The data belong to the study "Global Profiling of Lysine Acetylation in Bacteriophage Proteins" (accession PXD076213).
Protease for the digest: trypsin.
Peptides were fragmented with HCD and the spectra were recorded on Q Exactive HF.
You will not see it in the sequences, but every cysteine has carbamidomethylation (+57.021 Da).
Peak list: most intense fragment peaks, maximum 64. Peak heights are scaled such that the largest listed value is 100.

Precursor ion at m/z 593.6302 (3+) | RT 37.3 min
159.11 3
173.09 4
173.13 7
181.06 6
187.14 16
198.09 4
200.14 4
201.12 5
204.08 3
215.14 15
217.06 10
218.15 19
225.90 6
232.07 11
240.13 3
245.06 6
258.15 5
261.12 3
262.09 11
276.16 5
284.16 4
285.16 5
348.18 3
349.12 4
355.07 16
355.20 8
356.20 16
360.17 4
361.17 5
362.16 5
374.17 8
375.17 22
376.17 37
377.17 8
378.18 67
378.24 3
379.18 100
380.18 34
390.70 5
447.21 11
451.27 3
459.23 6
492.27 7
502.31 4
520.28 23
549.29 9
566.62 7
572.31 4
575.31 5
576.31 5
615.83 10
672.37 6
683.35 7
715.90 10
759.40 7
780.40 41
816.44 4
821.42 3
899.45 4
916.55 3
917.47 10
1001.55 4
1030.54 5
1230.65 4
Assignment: M[Oxidation]NSSLSLLHPYPFEK
P(correct): 0.99
Formula: C81H123N19O24S
Monoisotopic mass: 1777.8709 Da
Mass error: -1.2 ppm
Bond coverage: 12 of 14
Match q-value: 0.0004
Neutral mass: 1777.869 Da
Identified fragments:
159.11 3 n/a
173.09 4 n/a
173.13 7 n/a
181.06 6 n/a
187.14 16 n/a
198.09 4 b2-CH4SO
200.14 4 n/a
201.12 5 n/a
204.08 3 n/a
215.14 15 n/a
217.06 10 n/a
218.15 19 n/a
225.90 6 n/a
232.07 11 n/a
240.13 3 n/a
245.06 6 b2-NH3
258.15 5 y2-H2O
261.12 3 n/a
262.09 11 b2
276.16 5 y2
284.16 4 n/a
285.16 5 n/a
348.18 3 n/a
349.12 4 b3
355.07 16 n/a
355.20 8 n/a
356.20 16 n/a
360.17 4 n/a
361.17 5 n/a
362.16 5 n/a
374.17 8 n/a
375.17 22 n/a
376.17 37 n/a
377.17 8 n/a
378.18 67 n/a
378.24 3 n/a
379.18 100 n/a
380.18 34 n/a
390.70 5 y6++
447.21 11 n/a
451.27 3 n/a
459.23 6 y7++
492.27 7 n/a
502.31 4 n/a
520.28 23 y4
549.29 9 n/a
566.62 7 n/a
572.31 4 y9++
575.31 5 n/a
576.31 5 n/a
615.83 10 y10++
672.37 6 y11++
683.35 7 y5
715.90 10 y12++
759.40 7 y13++
780.40 41 y6
816.44 4 y14++
821.42 3 n/a
899.45 4 y7-H2O
916.55 3 n/a
917.47 10 y7
1001.55 4 n/a
1030.54 5 y8
1230.65 4 y10